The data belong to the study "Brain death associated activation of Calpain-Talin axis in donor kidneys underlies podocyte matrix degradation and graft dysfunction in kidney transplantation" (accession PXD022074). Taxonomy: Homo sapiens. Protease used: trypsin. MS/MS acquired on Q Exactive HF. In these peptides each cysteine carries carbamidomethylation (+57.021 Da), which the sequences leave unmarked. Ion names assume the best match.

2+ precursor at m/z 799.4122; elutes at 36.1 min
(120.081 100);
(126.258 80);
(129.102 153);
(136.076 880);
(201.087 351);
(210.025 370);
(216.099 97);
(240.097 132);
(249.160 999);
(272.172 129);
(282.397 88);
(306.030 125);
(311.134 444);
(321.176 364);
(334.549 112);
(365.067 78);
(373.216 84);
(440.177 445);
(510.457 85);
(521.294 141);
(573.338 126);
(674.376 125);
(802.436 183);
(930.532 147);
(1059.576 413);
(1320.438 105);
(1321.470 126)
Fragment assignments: [(272.172, "y2+ +PR"), (373.216, "y3+ +T"), (573.338, "y5+ +SL"), (674.376, "y6+ +T"), (802.436, "y7+ +Q"), (930.532, "y8+ +K"), (1059.576, "y9+ +E"), (240.097, "b2+ +(-17.03)-QQ"), (311.134, "b3+ +A"), (440.177, "b4+ +E"), (521.294, "y9-H2O++")]
Possible identities:
- (-17.03)-QQAEVEKQTSLTPR (confident, 99%)
PTMs: cyclisation to pyroglutamate on the N-terminus; Mass error: -0.6 ppm; Share of listed intensity explained: 37%; Bonds covered: 10 of 13; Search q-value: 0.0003; Protein match: ATP-dependent clpX-like chaperone, mitochondrial (CLPX, O76031); Residues: 211-224; Organism: Homo sapiens; Stretches of unproven order: Q1-Q2, S10-L11, P13-R14